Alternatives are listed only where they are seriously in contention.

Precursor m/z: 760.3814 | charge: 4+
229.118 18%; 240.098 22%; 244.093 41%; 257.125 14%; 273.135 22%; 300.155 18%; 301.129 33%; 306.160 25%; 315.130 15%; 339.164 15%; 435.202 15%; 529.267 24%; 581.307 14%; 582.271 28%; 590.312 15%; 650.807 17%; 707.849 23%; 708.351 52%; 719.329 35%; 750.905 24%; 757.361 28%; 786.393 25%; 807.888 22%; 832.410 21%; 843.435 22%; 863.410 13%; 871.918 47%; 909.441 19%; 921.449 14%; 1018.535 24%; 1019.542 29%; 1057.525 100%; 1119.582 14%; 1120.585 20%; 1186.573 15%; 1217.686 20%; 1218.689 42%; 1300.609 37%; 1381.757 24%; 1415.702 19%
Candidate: QQVKQGEQLGTVGATGGVNEPQLHFEMR
Assignment confidence: fairly high
Organism: Caulobacter vibrioides
Matched peaks: y2 = 306.160, y3 = 435.202, y4 = 582.271, y5 = 719.329, y6 = 832.410, y8 = 1057.525, y8(2+) = 529.267, y9 = 1186.573, y10 = 1300.609, y10(2+) = 650.807, y13(2+) = 757.361, y14(2+) = 807.888, y16(2+) = 871.918, y17(2+) = 921.449, b2 = 257.125, y16-NH3(2+) = 863.410, b2-NH3 = 240.098, b3-NH3 = 339.164, b8-NH3 = 909.441, b11-H2O(2+) = 590.312, internal-NE = 244.093, internal-QGE = 315.130

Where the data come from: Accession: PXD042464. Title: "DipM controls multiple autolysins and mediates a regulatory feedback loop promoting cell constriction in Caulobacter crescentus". Sampled organism(s): Caulobacter vibrioides. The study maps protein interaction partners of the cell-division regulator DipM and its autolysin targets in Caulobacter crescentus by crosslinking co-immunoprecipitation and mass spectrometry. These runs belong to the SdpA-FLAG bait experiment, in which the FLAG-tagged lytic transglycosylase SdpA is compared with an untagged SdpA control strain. Experimental condition: strain: NA1000 derivative; material: cells; extract: anti-FLAG co-immunoprecipitation after formaldehyde crosslinking. Cleaved with trypsin. For these measurements the instrument was Q Exactive Plus and fragmentation was done by HCD.